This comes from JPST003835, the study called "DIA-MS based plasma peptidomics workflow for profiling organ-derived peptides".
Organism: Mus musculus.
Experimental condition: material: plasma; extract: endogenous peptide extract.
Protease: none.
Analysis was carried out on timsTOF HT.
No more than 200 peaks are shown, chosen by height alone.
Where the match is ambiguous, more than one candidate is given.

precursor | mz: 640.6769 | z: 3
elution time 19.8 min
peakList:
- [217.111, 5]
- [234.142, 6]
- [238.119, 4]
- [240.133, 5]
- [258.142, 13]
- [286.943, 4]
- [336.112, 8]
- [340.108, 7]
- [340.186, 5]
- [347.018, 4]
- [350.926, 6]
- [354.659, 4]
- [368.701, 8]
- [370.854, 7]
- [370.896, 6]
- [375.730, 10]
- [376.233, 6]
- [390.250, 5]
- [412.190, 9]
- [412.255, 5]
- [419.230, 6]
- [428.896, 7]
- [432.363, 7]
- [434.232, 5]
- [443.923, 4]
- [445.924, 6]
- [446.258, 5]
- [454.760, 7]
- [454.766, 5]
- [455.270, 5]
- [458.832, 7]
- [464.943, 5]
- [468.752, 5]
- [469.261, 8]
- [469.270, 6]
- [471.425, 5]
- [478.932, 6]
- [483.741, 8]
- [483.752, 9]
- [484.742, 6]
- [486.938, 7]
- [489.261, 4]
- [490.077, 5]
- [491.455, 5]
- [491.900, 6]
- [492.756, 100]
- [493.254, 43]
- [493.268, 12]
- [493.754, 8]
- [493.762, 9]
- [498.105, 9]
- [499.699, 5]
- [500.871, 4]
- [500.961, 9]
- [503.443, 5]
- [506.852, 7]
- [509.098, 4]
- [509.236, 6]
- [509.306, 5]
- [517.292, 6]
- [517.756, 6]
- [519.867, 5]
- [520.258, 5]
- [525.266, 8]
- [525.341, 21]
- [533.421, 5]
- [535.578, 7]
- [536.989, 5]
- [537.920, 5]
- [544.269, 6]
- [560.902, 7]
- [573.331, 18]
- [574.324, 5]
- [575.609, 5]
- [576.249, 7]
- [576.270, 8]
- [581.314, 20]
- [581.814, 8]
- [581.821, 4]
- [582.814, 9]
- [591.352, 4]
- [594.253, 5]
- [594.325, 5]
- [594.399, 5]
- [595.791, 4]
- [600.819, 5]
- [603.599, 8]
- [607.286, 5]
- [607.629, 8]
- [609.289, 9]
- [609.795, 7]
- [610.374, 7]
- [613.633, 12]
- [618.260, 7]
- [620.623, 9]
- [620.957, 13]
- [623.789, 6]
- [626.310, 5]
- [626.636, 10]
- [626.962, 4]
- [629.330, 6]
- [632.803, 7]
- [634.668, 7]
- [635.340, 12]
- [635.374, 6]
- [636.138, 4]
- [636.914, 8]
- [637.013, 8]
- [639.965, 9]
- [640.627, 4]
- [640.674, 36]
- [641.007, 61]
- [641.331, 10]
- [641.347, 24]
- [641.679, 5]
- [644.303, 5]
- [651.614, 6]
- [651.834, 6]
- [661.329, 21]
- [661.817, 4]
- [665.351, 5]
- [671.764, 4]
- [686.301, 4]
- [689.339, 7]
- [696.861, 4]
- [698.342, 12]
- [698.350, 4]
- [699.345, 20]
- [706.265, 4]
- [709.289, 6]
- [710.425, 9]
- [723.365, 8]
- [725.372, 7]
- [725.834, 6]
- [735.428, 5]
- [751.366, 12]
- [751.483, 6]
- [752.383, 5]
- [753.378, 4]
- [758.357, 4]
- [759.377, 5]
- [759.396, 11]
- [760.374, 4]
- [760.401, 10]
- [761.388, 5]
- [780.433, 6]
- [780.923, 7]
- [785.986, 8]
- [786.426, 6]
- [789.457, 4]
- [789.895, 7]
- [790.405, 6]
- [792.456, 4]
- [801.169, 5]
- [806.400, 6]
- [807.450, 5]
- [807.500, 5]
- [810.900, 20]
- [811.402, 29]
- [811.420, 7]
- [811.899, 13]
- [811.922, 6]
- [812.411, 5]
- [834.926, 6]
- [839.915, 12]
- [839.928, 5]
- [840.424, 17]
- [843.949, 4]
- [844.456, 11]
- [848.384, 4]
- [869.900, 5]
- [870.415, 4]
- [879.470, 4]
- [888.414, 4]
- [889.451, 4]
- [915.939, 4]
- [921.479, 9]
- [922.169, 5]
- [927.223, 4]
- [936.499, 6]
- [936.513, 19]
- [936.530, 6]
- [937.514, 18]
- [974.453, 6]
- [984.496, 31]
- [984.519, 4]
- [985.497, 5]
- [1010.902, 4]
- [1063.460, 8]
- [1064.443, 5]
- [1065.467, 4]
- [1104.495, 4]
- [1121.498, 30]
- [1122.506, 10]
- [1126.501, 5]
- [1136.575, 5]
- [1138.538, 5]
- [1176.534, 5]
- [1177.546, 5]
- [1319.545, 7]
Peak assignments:
y2 +KS 234.14
y5 +PLE 573.33
y7 +GE 759.40
y9 +PQ 984.50
y9^2 492.76
y13^2 698.34
b4 412.26
b5 +L 525.34
b7^2 +PQ 375.73
b9 +GE 936.51
b9^2 468.75
b10^2 +P 517.29
b11^2 +Q 581.31
b16^2 843.95
y8-NH3 870.42
y9-H2O^2 483.75
y13-H2O^2 689.34
y15-NH3^2 789.90
b8-H2O 789.46
b12-H2O^2 600.82
b13-H2O^2 665.35
b16-H2O^2 834.93
prec-H2O^3 634.67
prec^3 640.67
int. EPL 340.19
int. PQGEP 509.24
b7^2 13C 376.23
y9^2 13C 493.25
y9^2 13C2 493.75
b11^2 13C 581.81
b11^2 13C 581.82
prec^3 13C 641.01
prec^3 13C2 641.35
prec^3 13C3 641.68
y7 13C 760.40
b9 13C 937.51
y9 13C 985.50
Best match: PKVSLPQGEPQGEPLEKS 0.90
PTMs: none
Theoretical neutral mass: 1919.0000 Da
Precursor mass error: +4.6 ppm
Bonds covered: 8 of 17
Protein match: Corneodesmosin (Cdsn, Q7TPC1)
Species: Mus musculus
Residues the ladder does not order: P1-S4, P6-Q7, G8-E9, G12-E13, P14-E16, K17-S18